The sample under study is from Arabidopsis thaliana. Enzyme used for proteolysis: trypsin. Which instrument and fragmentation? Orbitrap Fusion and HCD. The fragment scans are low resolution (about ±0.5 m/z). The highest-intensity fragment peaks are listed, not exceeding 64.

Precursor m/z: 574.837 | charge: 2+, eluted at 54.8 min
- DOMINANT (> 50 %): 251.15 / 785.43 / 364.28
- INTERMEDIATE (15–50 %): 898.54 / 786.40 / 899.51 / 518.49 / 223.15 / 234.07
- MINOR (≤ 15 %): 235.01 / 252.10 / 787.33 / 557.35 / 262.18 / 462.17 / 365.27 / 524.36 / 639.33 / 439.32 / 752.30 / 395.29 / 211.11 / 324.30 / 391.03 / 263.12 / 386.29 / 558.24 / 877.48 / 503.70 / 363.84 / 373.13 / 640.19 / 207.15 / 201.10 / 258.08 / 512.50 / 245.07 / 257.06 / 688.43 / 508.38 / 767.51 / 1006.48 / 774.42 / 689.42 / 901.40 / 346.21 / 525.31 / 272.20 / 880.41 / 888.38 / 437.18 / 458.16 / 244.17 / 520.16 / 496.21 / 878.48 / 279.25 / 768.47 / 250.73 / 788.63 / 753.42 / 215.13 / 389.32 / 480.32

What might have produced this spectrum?
LHLPLLAEDK, probability 99%

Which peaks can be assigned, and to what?
| m/z | ion |
|---|---|
| 262.18 | y2 |
| 462.17 | y4 |
| 688.43 | y6 |
| 785.43 | y7 |
| 898.54 | y8 |
| 518.49 | y9^2+ |
| 251.15 | b2 |
| 364.28 | b3 |
| 244.17 | y2-H2O |
| 245.07 | y2-NH3 |
| 373.13 | y3-H2O |
| 767.51 | y7-H2O |
| 346.21 | b3-H2O |
| 223.15 | a2 |
| 557.35 | y5-H2O or b5-NH3 |
| 365.27 | b3 13C |
| 786.40 | y7 13C |
| 899.51 | y8 13C |

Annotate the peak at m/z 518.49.
Ion y9^2+ is the peak at m/z 518.49: the last 9 residues (HLPLLAEDK), charge 2+.

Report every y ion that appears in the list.
y2, y4, y6, y7, y8 and y9.

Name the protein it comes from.
Ribosomal protein L7Ae/L30e/S12e/Gadd45 family protein (At4g12600, F4JRD3), residues 67 to 76 (other genes whose proteins hold it: 6).

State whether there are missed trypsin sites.
Missed cleavages: none.